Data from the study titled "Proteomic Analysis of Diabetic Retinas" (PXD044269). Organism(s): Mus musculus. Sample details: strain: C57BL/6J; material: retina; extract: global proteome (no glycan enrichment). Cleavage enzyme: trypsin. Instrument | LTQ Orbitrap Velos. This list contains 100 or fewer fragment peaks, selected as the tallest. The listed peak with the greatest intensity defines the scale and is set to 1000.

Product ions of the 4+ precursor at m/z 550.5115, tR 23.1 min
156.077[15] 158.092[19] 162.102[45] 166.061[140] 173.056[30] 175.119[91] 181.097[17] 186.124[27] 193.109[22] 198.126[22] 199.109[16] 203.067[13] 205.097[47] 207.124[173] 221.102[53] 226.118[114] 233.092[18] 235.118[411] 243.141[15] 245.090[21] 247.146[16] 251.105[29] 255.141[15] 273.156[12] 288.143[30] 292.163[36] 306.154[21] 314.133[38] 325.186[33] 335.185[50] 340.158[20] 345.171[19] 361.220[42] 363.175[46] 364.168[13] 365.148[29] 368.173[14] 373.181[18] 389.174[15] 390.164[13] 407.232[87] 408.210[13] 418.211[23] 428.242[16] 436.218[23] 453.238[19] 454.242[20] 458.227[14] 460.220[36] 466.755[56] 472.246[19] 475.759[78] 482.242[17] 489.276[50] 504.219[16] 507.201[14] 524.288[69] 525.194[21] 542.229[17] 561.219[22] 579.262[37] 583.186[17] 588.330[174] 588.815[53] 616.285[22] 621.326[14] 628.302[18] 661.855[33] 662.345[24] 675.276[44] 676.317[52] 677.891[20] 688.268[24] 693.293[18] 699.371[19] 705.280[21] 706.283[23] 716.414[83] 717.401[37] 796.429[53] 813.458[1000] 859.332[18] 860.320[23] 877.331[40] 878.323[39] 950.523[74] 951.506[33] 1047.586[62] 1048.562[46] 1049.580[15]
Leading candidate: GDYKD(-h2o)NSDFGAPHPQVQSVR (weak); or GDYKDNSD(-h2o)FGAPHPQVQSVR (very weak); or GDYKDNS(-h2o)DFGAPHPQVQSVR (very weak); or GD(-h2o)YKDNSDFGAPHPQVQSVR (very weak)
Too few site-determining ions to place the modification firmly.
From protein: Beta-crystallin B2 (Crybb2, P62696)
Protein positions: 169-188
Species: Mus musculus
Fragment matches, taking the likeliest candidate: 813.458 [y7], 235.118 [int. PH], 207.124 [int. PH-CO], 226.118 [int. KD(-h2o)], 175.119 [y1], 407.232 [y7^2], 716.414 [y6], 475.759 [y8^2], 950.523 [y8], 524.288 [y9^2], 1047.586 [y9], 466.755 [y8-H2O^2], 796.429 [y7-NH3], 676.317 [y18^3], 489.276 [y4], 205.097 [int. FG], 363.175 [int. HPQ], 675.276 [b6], 361.220 [y3], 877.331 [b8], 292.163 [int. YK], 661.855 [y12^2], 325.186 [int. PQV], 173.056 [b2], 860.320 [b8-NH3], 306.154 [int. APH], 472.246 [y4-NH3], 699.371 [y6-NH3], 158.092 [y1-NH3], 859.332 [b8-H2O], 203.067 [int. SD]